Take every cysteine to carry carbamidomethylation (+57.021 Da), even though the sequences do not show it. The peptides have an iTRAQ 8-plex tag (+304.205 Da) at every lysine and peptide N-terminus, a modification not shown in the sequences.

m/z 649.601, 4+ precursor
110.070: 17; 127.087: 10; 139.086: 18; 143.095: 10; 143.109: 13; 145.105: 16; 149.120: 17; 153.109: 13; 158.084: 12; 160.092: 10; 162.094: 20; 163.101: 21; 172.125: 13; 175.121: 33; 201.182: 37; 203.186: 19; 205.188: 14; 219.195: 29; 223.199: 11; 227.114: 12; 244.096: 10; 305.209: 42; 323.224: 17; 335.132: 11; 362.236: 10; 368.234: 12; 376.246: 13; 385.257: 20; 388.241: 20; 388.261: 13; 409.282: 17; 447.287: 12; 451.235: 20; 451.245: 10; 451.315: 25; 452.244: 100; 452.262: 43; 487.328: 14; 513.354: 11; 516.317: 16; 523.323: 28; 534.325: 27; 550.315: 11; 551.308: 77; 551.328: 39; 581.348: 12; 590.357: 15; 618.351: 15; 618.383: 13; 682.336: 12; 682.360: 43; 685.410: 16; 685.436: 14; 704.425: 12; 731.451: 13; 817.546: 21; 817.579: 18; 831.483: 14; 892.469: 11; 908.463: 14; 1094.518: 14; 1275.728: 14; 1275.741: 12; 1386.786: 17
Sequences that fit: {"M[Oxidation]VMIQDGPQNTGADKPLR": "strong, 90%"}
Modifications: oxidation on M1
Calculated mass: 2594.3770 Da
Intensity explained: 32%
Bonds covered: 8 of 17
Protein: K Homology domain-containing protein (FUBP1, A0ABI7XHV3)
Residues: 219-236
Organism: Felis catus
Measured neutral mass: 2594.375 Da
Explained peaks:
175.121	y_1
385.257	y_3
817.546	y_4
409.282	y_4++
581.348	y_8++
1275.728	y_9
452.244	b_1
551.308	b_2
682.360	b_3
368.234	y_3-NH3
1386.786	y_10-NH3
892.469	y_14-NH3++
523.323	a_2

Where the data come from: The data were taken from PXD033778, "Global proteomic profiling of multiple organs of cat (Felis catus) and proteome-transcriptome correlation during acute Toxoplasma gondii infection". Taxon: Felis catus. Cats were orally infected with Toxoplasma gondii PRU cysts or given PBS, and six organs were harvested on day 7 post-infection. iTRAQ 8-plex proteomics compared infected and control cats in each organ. Cleavage enzyme: trypsin. Source instrument: TripleTOF 5600.